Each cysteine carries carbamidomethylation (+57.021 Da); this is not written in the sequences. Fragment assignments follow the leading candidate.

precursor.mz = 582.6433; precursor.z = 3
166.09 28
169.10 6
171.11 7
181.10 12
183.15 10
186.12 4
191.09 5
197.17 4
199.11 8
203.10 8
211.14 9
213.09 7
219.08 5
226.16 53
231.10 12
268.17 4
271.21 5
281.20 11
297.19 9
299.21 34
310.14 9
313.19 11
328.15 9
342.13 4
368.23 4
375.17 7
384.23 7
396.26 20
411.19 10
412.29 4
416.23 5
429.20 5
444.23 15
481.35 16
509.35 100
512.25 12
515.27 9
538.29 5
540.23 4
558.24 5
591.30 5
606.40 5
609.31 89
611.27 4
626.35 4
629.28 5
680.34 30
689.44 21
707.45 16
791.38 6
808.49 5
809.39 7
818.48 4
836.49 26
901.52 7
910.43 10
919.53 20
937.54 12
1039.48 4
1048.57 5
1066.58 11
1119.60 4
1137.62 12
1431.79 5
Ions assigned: y1 (166.09); b2-NH3 (169.10); internal GI (171.11); internal PT-H2O (181.10); internal IP-CO (183.15); b2 (186.12); internal SM-CO (191.09); internal PT (199.11); internal TE-CO (203.10); internal IP (211.14); internal TE-H2O (213.09); internal SM (219.08); internal PK (226.16); internal TE (231.10); internal GIP (268.17); a3 (271.21); b3-H2O (281.20); internal APK (297.19); b3 (299.21); internal PTE-H2O (310.14); internal PKS (313.19); internal PTE (328.15); internal APKS (384.23); b4 (396.26); internal PTET (429.20); internal PKSM (444.23); a5 (481.35); b5 (509.35); y4 (512.25); internal PLPTE (538.29); internal PTETE (558.24); y5-H2O (591.30); b6 (606.40); y5 (609.31); internal PTETEA (629.28); y6 (680.34); b7-H2O (689.44); b7 (707.45); y7-H2O (791.38); a8 (808.49); y7 (809.39); b8-H2O (818.48); b8 (836.49); y8 (910.43); b9-H2O (919.53); b9 (937.54); y9 (1039.48); b10-H2O (1048.57); b10 (1066.58); b11-H2O (1119.60); b11 (1137.62); b14-H2O (1431.79)
Match: KGIPLPTETEAPKSMF - 0.99
Chemical formula: C79H128N18O24S | Monoisotopic mass: 1744.9070 Da | Error: +0.6 ppm | Matched intensity: 92% | Backbone bonds with an ion: 12 of 15 | From protein: ATP synthase F(0) complex subunit B1, mitochondrial (asb-1, Q20053) | Position in protein: 47-62 | Protein's organism: Caenorhabditis elegans | Measured neutral mass: 1744.908 Da | Residues the ladder does not order: K1-G2, K13-M15

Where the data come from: This sample is of Caenorhabditis elegans origin. Experimental condition: strain: syp-4::ha(ie29); gfp::cosa-1(meIs8); genotype: HA-tagged SYP-4, GFP-tagged COSA-1; material: meiotic nuclei from germline; time: young adult (48 hours after L1); medium: peptone-enriched nematode growth medium with E. coli OP50; treatment: bait: anti-HA antibody (SYP-4::HA); extract: anti-HA immunoprecipitation, in-gel digestion. Protein digestion was performed with chymotrypsin.